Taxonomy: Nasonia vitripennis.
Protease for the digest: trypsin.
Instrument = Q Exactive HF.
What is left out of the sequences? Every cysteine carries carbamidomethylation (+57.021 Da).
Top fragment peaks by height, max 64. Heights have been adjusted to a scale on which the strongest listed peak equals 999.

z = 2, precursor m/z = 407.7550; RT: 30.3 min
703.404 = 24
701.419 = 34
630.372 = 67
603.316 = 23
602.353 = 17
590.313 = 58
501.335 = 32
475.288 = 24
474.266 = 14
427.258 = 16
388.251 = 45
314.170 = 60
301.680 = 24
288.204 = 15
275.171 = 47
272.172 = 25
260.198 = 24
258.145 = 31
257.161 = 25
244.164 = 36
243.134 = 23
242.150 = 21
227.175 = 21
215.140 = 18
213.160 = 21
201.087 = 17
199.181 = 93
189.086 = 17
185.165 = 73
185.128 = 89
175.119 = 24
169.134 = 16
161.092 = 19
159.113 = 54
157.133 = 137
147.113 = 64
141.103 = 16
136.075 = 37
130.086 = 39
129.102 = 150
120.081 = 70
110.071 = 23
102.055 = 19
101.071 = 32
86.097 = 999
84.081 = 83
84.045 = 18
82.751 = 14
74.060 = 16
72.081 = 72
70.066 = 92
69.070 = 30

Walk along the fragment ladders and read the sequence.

At charge 2+, a precursor m/z of 407.7550 gives a neutral mass of 813.495 Da.

y series, reading in from the C-terminus, initial value water plus a proton (19.018):
y1 147.113: +128.095 = K
y2 275.171: +128.058 = Q
y3 388.251: +113.080 = L/I
y4 501.335: +113.084 = L/I
y5 630.372: +129.037 = E
y6 701.419: +71.047 = A
Between the last y ion and the whole peptide (MH+): 113.08 = L/I

b ions in order from the N-terminus, measured from a proton (1.007):
b2 185.128: +184.121 = maybe A + L/I; order not shown
b3 314.170: +129.042 = E
b4 427.258: +113.088 = L/I
How far from the last b ion to MH+ minus water? 369.23 = residues left unassigned

Spectrum assigned to IAEIIQK (calc. 813.496 Da). The mass differences alone cannot distinguish L from I.

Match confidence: secure
Peaks accounted for:
m/z 147.11: y1+ +K
m/z 275.17: y2+ +Q
m/z 388.25: y3+ +I
m/z 501.34: y4+ +I
m/z 630.37: y5+ +E
m/z 701.42: y6+ +A
m/z 185.13: b2+ +IA
m/z 314.17: b3+ +E
m/z 427.26: b4+ +I
m/z 129.10: y1-H2O+
m/z 130.09: y1-NH3+
m/z 257.16: y2-H2O+
m/z 258.15: y2-NH3+
m/z 157.13: a2+
m/z 199.18: int(II-CO)
m/z 201.09: int(AE)
m/z 215.14: int(EI-CO)
m/z 227.18: int(II)
m/z 242.15: int(IQ)
m/z 243.13: int(EI)
m/z 84.05: E-H2O immonium
m/z 84.08: K-NH3 immonium
m/z 86.10: L/I immonium
m/z 101.07: Q immonium
m/z 102.06: E immonium